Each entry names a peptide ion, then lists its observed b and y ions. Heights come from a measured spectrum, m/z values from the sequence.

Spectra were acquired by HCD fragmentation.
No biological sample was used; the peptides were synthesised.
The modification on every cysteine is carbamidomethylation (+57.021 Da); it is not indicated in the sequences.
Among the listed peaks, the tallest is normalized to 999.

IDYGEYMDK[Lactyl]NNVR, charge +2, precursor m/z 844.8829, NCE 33
175.119   204 "y1"
229.118   233 "b2"
274.187   82 "y2"
388.230   80 "y3"
392.182   49 "b3"
449.203   37 "b4"
502.273   175 "y4"
556.264   28 "y8++"
578.246   48 "b5"
702.389   518 "y5"
741.309   11 "b6"
817.416   653 "y6"
948.457   789 "y7"
1111.520   999 "y8"
1240.563   278 "y9"
1297.584   660 "y10"
1460.647   186 "y11"
1575.674   148 "y12"

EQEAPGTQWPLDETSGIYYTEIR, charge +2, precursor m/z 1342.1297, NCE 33
175.119   285 "y1"
258.108   155 "b2"
288.203   167 "y2"
518.293   119 "y4"
681.357   107 "y5"
841.369   130 "b8"
844.420   202 "y6"
1202.605   206 "y10"
1331.648   293 "y11"
1446.675   176 "y12"
1656.812   999 "y14"
1842.891   117 "y15"

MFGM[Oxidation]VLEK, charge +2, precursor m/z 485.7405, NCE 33
147.113   261 "y1"
276.155   223 "y2"
279.116   140 "b2"
336.138   65 "b3"
389.239   327 "y3"
420.220   47 "y7++"
483.173   32 "b4"
488.308   183 "y4"
635.343   67 "y5"
692.365   999 "y6"
839.433   545 "y7"

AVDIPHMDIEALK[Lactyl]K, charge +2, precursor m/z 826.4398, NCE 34
147.113   124 "y1"
171.113   230 "b2"
286.140   999 "b3"
347.229   332 "y2"
399.224   19 "b4"
460.313   87 "y3"
496.277   20 "b5"
531.350   84 "y4"
578.805   241 "y9++"
627.332   357 "y10++"
633.336   38 "b6"
660.393   79 "y5"
741.387   16 "y12++"
764.376   23 "b7"
773.477   71 "y6"
879.403   56 "b8"
888.504   131 "y7"
992.487   54 "b9"
1019.544   269 "y8"
1121.530   120 "b10"
1156.603   141 "y9"
1192.567   149 "b11"
1253.656   625 "y10"
1305.651   101 "b12"
1481.767   21 "y12"

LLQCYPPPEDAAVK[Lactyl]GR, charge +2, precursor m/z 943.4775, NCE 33
175.119   18 "y1"
227.175   45 "b2"
232.140   21 "y2"
355.234   82 "b3"
432.257   31 "y3"
507.764   31 "y9++"
531.325   16 "y4"
556.291   164 "y10++"
602.362   20 "y5"
604.817   142 "y11++"
673.399   148 "y6"
686.349   7 "y12++"
788.426   42 "y7"
917.469   8 "y8"
1014.521   112 "y9"
1111.574   248 "y10"
1208.627   999 "y11"
1371.690   75 "y12"

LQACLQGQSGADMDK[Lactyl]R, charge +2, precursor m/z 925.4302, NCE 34
175.119   242 "y1"
242.150   674 "b2"
313.187   287 "b3"
375.235   999 "y2"
490.262   86 "y3"
621.302   347 "y4"
736.329   118 "y5"
807.367   76 "y6"
864.388   301 "y7"
951.420   559 "y8"
1079.479   153 "y9"
1136.500   859 "y10"
1264.559   337 "y11"
1377.643   243 "y12"

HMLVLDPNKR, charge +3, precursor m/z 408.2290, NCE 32
175.119   999 "y1"
209.132   23 "y3++"
257.658   457 "y4++"
269.107   259 "b2"
303.214   113 "y2"
315.172   90 "y5++"
382.191   179 "b3"
417.257   219 "y3"
421.248   197 "y7++"
481.259   290 "b4"
514.310   389 "y4"
594.343   58 "b5"
629.337   95 "y5"
709.370   73 "b6"
742.421   90 "y6"

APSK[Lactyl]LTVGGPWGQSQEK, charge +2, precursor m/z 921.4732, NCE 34
147.113   107 "y1"
169.097   213 "b2"
256.129   71 "b3"
276.155   84 "y2"
456.245   362 "b4"
491.246   421 "y4"
569.329   153 "b5"
619.305   88 "y5"
670.377   63 "b6"
676.326   458 "y6"
769.445   48 "b7"
862.405   59 "y7"
959.458   311 "y8"
1016.480   351 "y9"
1073.501   999 "y10"
1172.569   292 "y11"
1273.617   455 "y12"
1386.701   170 "y13"
1673.849   48 "y15"

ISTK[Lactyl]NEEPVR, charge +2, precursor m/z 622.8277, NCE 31
175.119   636 "y1"
201.123   339 "b2"
274.187   62 "y2"
302.171   240 "b3"
315.166   51 "y5++"
371.240   707 "y3"
373.190   160 "b6++"
472.246   221 "y7++"
500.283   414 "y4"
502.287   22 "b4"
522.770   391 "y8++"
566.286   227 "y9++"
629.325   372 "y5"
743.368   999 "y6"
874.415   3 "b7"
943.484   403 "y7"
1044.532   590 "y8"
1070.536   7 "b9"
1131.564   490 "y9"